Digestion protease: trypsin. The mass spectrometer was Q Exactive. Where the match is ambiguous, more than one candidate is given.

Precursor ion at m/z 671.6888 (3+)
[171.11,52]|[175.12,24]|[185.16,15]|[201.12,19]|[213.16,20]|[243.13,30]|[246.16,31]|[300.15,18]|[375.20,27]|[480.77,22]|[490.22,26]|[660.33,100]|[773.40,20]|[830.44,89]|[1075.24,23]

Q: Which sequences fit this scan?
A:
1) GLESLLLEEAQGLGLDEAR, high

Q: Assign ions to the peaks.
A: b2+ = 171.11, y1+ = 175.12, SL internal = 201.12, LE internal = 243.13, y2+ = 246.16, b3+ = 300.15, y3+ = 375.20, y6+ = 660.33, y8+ = 830.44

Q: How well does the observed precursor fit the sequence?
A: The deviation from the calculated m/z of 671.6881 is +1.0 ppm.

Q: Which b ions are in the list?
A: b2 and b3.

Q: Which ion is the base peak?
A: m/z 660.33 is y6+: the last 6 residues (GLDEAR), charge 1+.